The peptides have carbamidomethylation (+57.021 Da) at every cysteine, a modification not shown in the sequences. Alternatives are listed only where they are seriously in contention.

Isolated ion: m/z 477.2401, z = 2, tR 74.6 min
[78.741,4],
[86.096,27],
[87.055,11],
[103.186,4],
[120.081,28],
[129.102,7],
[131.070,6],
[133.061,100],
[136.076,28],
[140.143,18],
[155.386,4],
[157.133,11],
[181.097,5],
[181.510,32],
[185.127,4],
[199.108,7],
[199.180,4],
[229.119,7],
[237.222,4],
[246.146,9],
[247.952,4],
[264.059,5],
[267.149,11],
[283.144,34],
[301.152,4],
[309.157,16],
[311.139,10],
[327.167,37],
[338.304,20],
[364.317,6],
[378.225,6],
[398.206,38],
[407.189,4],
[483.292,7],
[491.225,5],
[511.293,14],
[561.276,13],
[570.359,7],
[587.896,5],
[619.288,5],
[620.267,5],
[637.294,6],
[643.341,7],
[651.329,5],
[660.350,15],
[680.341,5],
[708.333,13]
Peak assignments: L/I immonium at 86.096 | N immonium at 87.055 | F immonium at 120.081 | y1 at 133.061 | Y immonium at 136.076 | internal-AL-CO at 157.133 | internal-PT-H2O at 181.097 | internal-AL at 185.127 | internal-PT at 199.108 | y2-NH3 at 229.119 | y2 at 246.146 | a2 at 283.144 | internal-TQA at 301.152 | internal-PTQ-H2O at 309.157 | b2 at 311.139 | internal-PTQ at 327.167 | internal-PTQA at 398.206 | b4-H2O at 491.225 | b5-H2O at 619.288 | b5-NH3 at 620.267 | b5 at 637.294 | y6 at 643.341 | a6 at 680.341 | b6 at 708.333
Best candidate: YFPTQALN - highly likely
Formula: C45H64N10O13; Monoisotopic mass: 952.4654 Da; Matched intensity: 67%; Bond coverage: 4 of 7; Neutral mass: 952.466 Da; Termini: one end was not made by the enzyme; Order taken from the database: Y1-F2, P3-Q5

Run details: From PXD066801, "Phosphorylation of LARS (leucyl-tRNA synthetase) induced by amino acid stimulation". The biological source of the sample is Homo sapiens. Proteolytic enzyme: trypsin. Acquisition instrument: Orbitrap Eclipse.